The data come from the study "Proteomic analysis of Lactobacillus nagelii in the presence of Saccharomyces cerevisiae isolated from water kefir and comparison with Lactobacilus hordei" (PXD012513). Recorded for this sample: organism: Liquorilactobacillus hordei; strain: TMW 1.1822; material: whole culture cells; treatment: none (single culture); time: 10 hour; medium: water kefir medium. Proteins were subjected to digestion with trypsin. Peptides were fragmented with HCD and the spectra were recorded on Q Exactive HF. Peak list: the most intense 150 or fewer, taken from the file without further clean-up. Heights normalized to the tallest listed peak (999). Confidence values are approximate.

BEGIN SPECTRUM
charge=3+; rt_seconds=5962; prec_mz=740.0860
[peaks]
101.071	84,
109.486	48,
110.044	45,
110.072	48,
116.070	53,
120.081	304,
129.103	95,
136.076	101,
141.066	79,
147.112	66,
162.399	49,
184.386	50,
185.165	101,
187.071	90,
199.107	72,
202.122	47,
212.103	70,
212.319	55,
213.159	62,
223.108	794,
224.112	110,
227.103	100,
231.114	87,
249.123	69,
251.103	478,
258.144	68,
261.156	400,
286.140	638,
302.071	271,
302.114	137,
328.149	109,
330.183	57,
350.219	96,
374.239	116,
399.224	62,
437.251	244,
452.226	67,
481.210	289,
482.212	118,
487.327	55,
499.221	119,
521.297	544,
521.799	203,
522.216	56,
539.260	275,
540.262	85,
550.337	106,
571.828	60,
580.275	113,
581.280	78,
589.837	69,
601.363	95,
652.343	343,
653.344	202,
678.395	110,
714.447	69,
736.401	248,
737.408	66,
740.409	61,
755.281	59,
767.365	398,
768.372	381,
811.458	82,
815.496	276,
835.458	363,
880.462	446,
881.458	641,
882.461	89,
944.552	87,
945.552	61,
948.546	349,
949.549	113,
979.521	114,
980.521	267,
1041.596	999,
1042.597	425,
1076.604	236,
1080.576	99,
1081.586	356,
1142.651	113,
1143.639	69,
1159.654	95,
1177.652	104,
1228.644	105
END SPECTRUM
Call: ADVISLHVIQTPETLNLINK
Certainty: 99%
Modifications: none; Elemental formula: C99H168N26O31; Monoisotopic mass: 2217.2369 Da; Precursor mass error: -0.3 ppm; Bond coverage: 16 of 19; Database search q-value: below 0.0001; Organism: Liquorilactobacillus hordei; Precursor neutral mass: 2217.236 Da; Order taken from the database: A1-D2, S5-H7
Peak labels:
m/z 101.071: immonium Q
m/z 110.072: immonium H
m/z 129.103: y1-H2O+
m/z 147.112: y1+
m/z 187.071: b2+
m/z 258.144: a3+
m/z 261.156: y2+
m/z 286.140: b3+
m/z 328.149: internal TPE
m/z 350.219: internal LHV
m/z 374.239: y3+
m/z 399.224: b4+
m/z 437.251: internal SLHV
m/z 487.327: y4+
m/z 521.297: y9++
m/z 521.799: y9++ M+1
m/z 571.828: y10++
m/z 601.363: y5+
m/z 714.447: y6+
m/z 736.401: b7+
m/z 737.408: b7+ M+1
m/z 815.496: y7+
m/z 835.458: b8+
m/z 944.552: y8+
m/z 945.552: y8+ M+1
m/z 948.546: b9+
m/z 949.549: b9+ M+1
m/z 1041.596: y9+
m/z 1042.597: y9+ M+1
m/z 1076.604: b10+
m/z 1142.651: y10+
m/z 1159.654: b11-H2O+
m/z 1177.652: b11+